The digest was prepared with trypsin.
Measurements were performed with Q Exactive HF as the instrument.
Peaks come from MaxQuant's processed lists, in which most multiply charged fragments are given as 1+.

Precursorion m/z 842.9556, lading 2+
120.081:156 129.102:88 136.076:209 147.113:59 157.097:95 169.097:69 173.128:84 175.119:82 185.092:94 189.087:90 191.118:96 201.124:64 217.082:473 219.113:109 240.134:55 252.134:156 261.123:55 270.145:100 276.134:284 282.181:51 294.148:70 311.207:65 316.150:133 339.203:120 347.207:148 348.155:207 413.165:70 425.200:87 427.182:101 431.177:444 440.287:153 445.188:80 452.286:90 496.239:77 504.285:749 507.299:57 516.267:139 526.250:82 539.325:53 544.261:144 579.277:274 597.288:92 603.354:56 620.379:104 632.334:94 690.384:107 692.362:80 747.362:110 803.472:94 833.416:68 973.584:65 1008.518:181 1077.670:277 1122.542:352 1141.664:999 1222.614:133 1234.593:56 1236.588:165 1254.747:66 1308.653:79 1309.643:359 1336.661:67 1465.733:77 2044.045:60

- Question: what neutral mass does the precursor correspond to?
  Neutral mass: 1683.897 Da; formula: (m/z − 1.00728) × 2.

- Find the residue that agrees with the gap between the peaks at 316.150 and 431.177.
  Gap of 115.027 observed, consistent with residue mass 115.027 for aspartate (D).

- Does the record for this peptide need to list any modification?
  Yes, the peptide bears oxidation on M15.

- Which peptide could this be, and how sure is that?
  SEVDLPAGLLSVPLM(+15.99)K (confidence 99%)

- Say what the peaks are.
  129.102 -> y1-H2O; 147.113 -> y1; 189.087 -> a2; 217.082 -> b2; 282.181 -> internal LPA; 294.148 -> y2; 316.150 -> b3; 339.203 -> internal LPAG; 413.165 -> b4-H2O; 431.177 -> b4; 440.287 -> y4-CH4SO; 452.286 -> internal PAGLL; 504.285 -> y4; 516.267 -> a5; 526.250 -> b5-H2O; 544.261 -> b5; 603.354 -> y5; 690.384 -> y6; 803.472 -> y7; 1077.670 -> y11-CH4SO; 1141.664 -> y11; 1254.747 -> y12

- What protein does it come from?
  Helicase-like transcription factor CHR28 (CHR28, Q94BR5), residues 213 to 228 (shared; other genes: 4).

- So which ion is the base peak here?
  m/z 1141.664 is y11: the last 11 residues (PAGLLSVPLMK), charge 1+.

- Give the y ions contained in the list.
  y1, y2, y4, y5, y6, y7, y11 and y12.